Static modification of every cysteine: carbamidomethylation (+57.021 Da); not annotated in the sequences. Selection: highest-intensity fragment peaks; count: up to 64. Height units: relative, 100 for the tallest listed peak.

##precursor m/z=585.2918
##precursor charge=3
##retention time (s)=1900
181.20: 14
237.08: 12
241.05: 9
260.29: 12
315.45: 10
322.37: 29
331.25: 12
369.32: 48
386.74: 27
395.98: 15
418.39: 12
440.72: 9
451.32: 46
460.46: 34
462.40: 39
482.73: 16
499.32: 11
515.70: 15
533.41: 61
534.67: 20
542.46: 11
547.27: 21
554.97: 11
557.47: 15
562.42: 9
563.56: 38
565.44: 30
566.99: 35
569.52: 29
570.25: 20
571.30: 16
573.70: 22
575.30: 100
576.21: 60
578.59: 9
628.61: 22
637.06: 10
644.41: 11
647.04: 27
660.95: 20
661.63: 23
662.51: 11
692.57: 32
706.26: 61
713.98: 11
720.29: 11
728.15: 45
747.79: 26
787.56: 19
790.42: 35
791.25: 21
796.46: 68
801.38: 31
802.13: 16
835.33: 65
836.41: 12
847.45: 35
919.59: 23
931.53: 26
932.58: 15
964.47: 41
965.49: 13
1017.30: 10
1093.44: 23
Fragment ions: y1+ 181.20 | b2+ 260.29 | y2+ 315.45 | b3+ 331.25 | y6++ 395.98 | b7++ 418.39 | y7++ 460.46 | y3+ 462.40 | b8++ 482.73 | y4+ 533.41 | b9++ or a5+ 547.27 | b5+ 575.30 | y5-NH3+ 644.41 | b11++ 647.04 | y5+ 661.63 | y5+ isotope 662.51 | b6+ 706.26 | b12++ 720.29 | y12++ 747.79 | b13++ or y13-H2O++ 787.56 | y6+ 790.42 | y6+ isotope 791.25 | y13++ 796.46 | b7+ 835.33 | b7+ isotope 836.41 | y7+ 919.59 | b8+ 964.47 | b8+ isotope 965.49 | b9+ 1093.44
Match: R[+6.0201]PAEDMEEEQAFK[+6.0201]R[+6.0201]
Est. probability: 99%
Lower-ranked matches: -
Molecular formula: C54[13C]18H114N22O26S
Monoisotopic mass: 1752.8599 Da
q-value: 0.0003
From protein: Heterogeneous nuclear ribonucleoprotein K (Hnrnpk, P61979)
Location: 22-35
Organism: Mus musculus
Observed mass: 1752.854 Da

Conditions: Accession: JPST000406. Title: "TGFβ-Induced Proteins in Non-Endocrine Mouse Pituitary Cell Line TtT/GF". The analysed material came from Mus musculus. The sample: strain: TtT/GF; material: cultured cells; silac mix: vehicle (light) and TGFβ (heavy); fraction: fraction 5. Digested with trypsin. Spectrometer: LTQ Orbitrap. Fragment m/z values are accurate only to about 0.5.